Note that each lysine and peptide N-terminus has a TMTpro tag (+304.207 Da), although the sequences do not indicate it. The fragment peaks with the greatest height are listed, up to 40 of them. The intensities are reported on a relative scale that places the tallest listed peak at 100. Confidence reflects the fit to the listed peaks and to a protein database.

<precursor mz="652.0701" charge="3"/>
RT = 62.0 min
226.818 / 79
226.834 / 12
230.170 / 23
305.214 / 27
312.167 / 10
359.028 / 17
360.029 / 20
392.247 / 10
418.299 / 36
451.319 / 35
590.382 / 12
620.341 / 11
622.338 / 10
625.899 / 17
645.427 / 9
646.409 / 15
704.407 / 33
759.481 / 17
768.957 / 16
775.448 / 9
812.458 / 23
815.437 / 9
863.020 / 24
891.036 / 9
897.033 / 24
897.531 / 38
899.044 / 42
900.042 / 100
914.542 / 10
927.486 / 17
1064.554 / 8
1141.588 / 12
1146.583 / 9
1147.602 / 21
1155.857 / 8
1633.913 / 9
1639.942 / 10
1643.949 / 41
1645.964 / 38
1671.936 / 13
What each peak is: b1+ = 418.30 | y6+ = 704.41 | tag ion = 305.21 | b6++ = 625.90 | b9++ = 759.48 | y11++ = 768.96 | b3+ = 646.41 | b5++ = 590.38 | y7+ = 775.45
Plausible peptides:
#1 IVETKAPGIVYR - 90%
Bonds covered: 5 of 11
From protein: ATP synthase subunit alpha (atpA, Q6MGM5)
Neutral mass: 1953.188 Da
Order taken from the database: V2-E3, T4-K5, P7-I9, V10-R12

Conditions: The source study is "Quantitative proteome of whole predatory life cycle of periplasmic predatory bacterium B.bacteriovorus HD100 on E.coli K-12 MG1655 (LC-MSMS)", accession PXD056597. The sample under study is from Bdellovibrio bacteriovorus HD100. The sample: strain: HD100 and K-12 MG1655; material: cell pellet; genotype: wild type; medium: Ca/HEPES buffer. Enzyme: trypsin. For these measurements the instrument was Orbitrap Fusion Lumos.